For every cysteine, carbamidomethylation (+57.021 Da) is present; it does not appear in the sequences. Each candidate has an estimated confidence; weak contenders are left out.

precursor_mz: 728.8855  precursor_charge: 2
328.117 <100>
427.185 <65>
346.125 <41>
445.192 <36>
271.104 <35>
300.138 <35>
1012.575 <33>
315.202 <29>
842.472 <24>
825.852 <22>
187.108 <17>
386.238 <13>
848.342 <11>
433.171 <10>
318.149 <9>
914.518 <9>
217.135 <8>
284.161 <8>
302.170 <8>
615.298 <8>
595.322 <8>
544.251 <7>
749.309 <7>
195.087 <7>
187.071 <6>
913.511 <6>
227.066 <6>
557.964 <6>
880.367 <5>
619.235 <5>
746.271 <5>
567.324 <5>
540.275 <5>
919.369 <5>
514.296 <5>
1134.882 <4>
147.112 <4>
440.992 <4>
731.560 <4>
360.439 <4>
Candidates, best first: {"(ac)-SDTVVASAAVQAPAK": "99%"}
Formula: C62H105N17O23 | Calculated monoisotopic mass: 1455.7569 Da | Share of listed intensity explained: 59% | Bonds covered: 8 of 14
Peak assignments: y1 147.112 | b2-H2O 227.066 | y3 315.202 | b3-H2O 328.117 | b3 346.125 | y4 386.238 | b4-H2O 427.185 | b4 445.192 | y5 514.296 | b6 615.298 | y9 842.472 | y10 913.511 | y11 1012.575

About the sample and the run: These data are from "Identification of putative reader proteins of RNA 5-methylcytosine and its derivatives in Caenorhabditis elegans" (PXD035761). The sample was taken from Caenorhabditis elegans. Sample details: material: whole worm lysate, RNA bait pulldown; time: gravid adult; medium: NGM plates with E. coli HB101. The sample was digested using trypsin. For these measurements the instrument was Q Exactive. Note that fragments of known charge are reported as if singly charged.